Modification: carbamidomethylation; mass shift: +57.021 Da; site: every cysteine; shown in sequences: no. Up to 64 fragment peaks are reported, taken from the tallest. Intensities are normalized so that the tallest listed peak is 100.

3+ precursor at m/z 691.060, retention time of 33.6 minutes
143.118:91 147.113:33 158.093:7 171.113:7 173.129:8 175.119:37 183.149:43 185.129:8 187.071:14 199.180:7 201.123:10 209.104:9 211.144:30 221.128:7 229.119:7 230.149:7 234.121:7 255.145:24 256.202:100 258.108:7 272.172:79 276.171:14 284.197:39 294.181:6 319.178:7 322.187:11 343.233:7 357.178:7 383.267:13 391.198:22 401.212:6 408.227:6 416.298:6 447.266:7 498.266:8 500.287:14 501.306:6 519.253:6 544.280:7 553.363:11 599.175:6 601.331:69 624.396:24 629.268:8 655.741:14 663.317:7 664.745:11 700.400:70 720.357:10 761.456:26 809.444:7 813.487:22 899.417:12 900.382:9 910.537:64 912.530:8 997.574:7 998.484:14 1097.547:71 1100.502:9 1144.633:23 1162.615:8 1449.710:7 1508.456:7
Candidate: TKLLGNQATFSPIVTVEPR, 99%
Mods: none; Elemental formula: C93H155N25O28; Intensity explained: 39%; Bond coverage: 12 of 18; From protein: Ankyrin-1 (ANK1, P16157); Position in protein: 1119-1137; Species: Homo sapiens
Fragment matches: 158.093: y1-NH3, 175.119: y1, 230.149: b2, 255.145: y2-NH3, 272.172: y2, 284.197: LLG internal, 343.233: b3, 401.212: y3, 447.266: y8-NH3++, 500.287: y4, 601.331: y5, 700.400: y6, 809.444: b8-NH3, 813.487: y7, 910.537: y8, 997.574: y9, 1144.633: y10

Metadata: The biological material was derived from Homo sapiens. Experimental condition: material: lung tissue; clinical group: adjacent non-tumor lung; method: label-free LC-MS/MS, Q Exactive, basic reversed-phase fractionation; fraction: bRPLC fraction 08. Fragment ions were generated by HCD.